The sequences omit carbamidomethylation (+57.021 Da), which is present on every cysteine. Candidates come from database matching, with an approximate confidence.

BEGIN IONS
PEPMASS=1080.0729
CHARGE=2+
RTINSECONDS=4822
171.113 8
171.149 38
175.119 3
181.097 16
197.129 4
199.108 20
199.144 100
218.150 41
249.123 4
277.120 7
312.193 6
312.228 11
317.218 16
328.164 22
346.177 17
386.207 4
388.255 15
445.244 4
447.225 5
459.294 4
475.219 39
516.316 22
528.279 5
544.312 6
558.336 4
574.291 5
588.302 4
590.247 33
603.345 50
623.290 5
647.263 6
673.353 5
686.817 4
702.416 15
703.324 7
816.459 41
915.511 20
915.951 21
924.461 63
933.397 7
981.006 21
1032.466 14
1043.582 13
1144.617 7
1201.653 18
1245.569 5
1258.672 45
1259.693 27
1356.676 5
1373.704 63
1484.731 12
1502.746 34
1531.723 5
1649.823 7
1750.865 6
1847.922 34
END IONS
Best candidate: VVLPTFEDGGTQVNVSGAAVAK - 99%
Modified residues: none
Calculated mass: 2158.1270 Da
Error: +2.0 ppm
Share of listed intensity explained: 86%
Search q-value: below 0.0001
From protein: Extracellular solute-binding protein, family 1 (Pden_4447, A1BAG7)
Location: 239-260
Species: Paracoccus denitrificans
Observed mass: 2158.131 Da
Residues whose order the peaks leave open: G10-T11, Q12-V13, A21-K22
Peaks accounted for: 199.144 b2, 924.461 y19 2+, 1373.704 y15, 603.345 y7, 1258.672 y14, 218.150 y2, 816.459 y9, 475.219 int. PTFE, 171.149 a2, 1847.922 y19, 1502.746 y16, 590.247 int. PTFED, 328.164 int. PTF-H2O, 516.316 y6, 915.951 y19-NH3 2+, 981.006 y20 2+, 199.108 int. PT, 1201.653 y13, 346.177 int. PTF, 181.097 int. PT-H2O, 317.218 y3, 388.255 y4, 702.416 y8, 1043.582 y11, 1484.731 y16-H2O, 312.228 b3, 171.113 int. AV, 1649.823 y17, 277.120 int. FE, 312.193 int. LPT, 647.263 int. PTFEDG, 1750.865 y18, 1356.676 y15-NH3, 386.207 int. GTQV, 459.294 y5, 249.123 int. TF

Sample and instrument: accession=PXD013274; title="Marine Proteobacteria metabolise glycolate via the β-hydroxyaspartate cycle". Taxonomy: Paracoccus denitrificans PD1222. Mid-exponential cells in minimal medium with succinate or glycolate; SDS lysis with heat and sonication, TCEP reduction, iodoacetamide alkylation, SP3 cleanup, trypsin digestion, C18 desalting; LC-MS/MS on Q Exactive. Sample conditions: strain: PD1222; material: cells; time: mid-exponential phase; extract: SDS lysate, tryptic peptides (SP3). Digest: trypsin. Recorded on Q Exactive.